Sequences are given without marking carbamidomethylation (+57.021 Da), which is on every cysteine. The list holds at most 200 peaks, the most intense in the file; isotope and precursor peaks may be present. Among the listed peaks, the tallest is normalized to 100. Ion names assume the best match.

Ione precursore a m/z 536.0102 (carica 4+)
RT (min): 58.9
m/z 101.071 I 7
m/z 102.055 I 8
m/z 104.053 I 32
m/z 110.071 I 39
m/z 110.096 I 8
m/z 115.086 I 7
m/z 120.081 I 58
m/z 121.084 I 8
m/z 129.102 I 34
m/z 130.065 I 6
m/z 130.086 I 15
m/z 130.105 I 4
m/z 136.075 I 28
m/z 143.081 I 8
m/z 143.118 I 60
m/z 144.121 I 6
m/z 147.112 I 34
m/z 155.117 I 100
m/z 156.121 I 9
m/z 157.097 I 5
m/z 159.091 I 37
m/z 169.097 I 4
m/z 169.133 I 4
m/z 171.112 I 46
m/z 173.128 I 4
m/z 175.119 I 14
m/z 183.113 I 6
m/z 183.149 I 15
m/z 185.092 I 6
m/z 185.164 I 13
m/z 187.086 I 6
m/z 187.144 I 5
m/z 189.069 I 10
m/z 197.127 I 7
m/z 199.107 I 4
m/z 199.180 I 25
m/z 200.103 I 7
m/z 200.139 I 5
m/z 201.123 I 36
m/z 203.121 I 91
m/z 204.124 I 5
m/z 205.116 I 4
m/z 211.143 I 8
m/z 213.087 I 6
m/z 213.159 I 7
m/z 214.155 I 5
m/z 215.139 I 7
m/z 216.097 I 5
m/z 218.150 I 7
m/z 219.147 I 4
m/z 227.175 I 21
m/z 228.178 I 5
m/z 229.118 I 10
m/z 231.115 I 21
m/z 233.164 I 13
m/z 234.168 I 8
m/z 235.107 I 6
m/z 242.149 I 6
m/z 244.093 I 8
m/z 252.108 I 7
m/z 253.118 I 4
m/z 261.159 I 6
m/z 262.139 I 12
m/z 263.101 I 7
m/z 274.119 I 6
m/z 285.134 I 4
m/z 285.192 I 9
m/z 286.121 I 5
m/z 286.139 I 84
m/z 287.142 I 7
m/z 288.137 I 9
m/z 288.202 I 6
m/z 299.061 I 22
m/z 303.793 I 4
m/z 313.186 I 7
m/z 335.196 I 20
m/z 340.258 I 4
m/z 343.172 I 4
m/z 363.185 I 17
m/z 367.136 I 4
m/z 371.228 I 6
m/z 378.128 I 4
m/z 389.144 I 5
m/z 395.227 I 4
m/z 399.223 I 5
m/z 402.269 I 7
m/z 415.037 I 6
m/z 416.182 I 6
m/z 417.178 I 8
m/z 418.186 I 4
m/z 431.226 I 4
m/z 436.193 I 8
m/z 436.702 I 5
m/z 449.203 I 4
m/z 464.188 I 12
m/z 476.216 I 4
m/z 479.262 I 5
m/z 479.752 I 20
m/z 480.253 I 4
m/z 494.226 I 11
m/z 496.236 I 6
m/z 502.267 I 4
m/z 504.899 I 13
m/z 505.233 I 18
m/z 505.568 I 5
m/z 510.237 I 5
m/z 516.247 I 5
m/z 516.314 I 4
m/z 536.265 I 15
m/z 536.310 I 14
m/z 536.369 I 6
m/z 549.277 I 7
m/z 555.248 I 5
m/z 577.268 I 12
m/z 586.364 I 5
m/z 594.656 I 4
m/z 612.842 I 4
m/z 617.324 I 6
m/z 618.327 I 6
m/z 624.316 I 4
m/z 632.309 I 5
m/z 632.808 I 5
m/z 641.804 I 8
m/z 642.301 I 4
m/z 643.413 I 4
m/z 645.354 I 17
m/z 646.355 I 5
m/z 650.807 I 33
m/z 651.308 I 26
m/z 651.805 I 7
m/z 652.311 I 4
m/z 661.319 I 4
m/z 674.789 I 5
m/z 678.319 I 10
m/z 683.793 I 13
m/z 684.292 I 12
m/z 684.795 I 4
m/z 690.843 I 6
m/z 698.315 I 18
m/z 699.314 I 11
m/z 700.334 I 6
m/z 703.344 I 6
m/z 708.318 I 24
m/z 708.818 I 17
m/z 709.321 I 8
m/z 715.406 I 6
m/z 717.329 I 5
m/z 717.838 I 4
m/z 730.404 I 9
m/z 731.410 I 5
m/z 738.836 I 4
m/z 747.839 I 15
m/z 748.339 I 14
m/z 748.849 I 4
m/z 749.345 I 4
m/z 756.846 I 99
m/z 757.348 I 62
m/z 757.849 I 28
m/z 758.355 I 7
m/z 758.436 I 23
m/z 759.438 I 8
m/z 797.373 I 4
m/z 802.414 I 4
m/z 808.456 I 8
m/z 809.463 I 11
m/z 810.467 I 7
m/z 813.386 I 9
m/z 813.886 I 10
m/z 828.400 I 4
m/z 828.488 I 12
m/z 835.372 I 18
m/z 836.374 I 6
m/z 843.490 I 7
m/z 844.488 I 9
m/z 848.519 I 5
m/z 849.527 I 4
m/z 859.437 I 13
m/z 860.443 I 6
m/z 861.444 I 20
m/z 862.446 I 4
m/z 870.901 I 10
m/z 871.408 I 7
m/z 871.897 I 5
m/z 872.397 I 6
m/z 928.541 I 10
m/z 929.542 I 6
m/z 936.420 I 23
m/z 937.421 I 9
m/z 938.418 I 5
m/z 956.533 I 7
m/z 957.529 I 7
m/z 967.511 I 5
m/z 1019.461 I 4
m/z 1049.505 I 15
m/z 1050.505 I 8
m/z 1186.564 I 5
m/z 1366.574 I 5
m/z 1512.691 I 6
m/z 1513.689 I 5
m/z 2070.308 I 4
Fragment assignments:
147.11: y1 +K
262.14: y2 +D
363.19: y3 +T
494.23: y4 +M
698.32: y6 +GF
835.37: y7 +H
936.42: y8 +T
1049.51: y9 +L
1186.56: y10 +H
650.81: y12(2+) +GG
708.32: y13(2+) +D
1512.69: y14 +P
756.85: y14(2+)
504.90: y14(3+)
813.39: y15(2+) +L
870.90: y16(2+) +D
231.12: b2 +VM
288.14: b3 +G
516.25: b5 +LD
129.10: y1-18
130.09: y1-17
476.22: y4-18
641.80: y12-18(2+)
747.84: y14-18(2+)
203.12: a2
252.11: internal-GGH
286.14: internal-GLD
367.14: internal-DGGH
399.22: internal-GLDL
417.18: internal-MGLD
464.19: internal-PDGGH
577.27: internal-PDGGHL
104.05: imm. M
110.07: imm. H
120.08: imm. F
121.08: imm. F isotope
130.11: y1-18 isotope
204.12: a2 isotope
287.14: internal-GLD isotope
418.19: internal-MGLD isotope
505.23: y14(3+) isotope
505.57: y14(3+) 2nd isotope
642.30: y12-18(2+) isotope
651.31: y12(2+) isotope
651.81: y12(2+) 2nd isotope
652.31: y12(2+) 3rd isotope
699.31: y6 isotope
708.82: y13(2+) isotope
709.32: y13(2+) 2nd isotope
748.34: y14-18(2+) isotope
757.35: y14(2+) isotope
757.85: y14(2+) 2nd isotope
758.36: y14(2+) 3rd isotope
813.89: y15(2+) isotope
836.37: y7 isotope
871.41: y16(2+) isotope
937.42: y8 isotope
938.42: y8 2nd isotope
1050.51: y9 isotope
1513.69: y14 isotope
What it could be:
1) VMGLDLPDGGHLTHGFMTDK (prob. 0.99)
Modified residues: none
Mass error: +1.7 ppm
Bond coverage: 16 of 19
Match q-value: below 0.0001
From protein: Serine hydroxymethyltransferase (LOC116294984, A0A6P8HQA2)
Position in protein: 131-150
Neutral mass: 2140.012 Da
Residues the ladder does not order: V1-M2, G15-F16
Likely also present: ILILGLDGAGK [z=2] - b2 227.18, b3 340.26, y7 617.32, y8 730.40, y9 843.49

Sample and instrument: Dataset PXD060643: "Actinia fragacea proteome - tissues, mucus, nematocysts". organism=Actinia fragacea. The sample: material: nematocysts; extract: SDT buffer protein extract, trypsin digest. Protease used: trypsin. Acquisition was done on Q Exactive HF.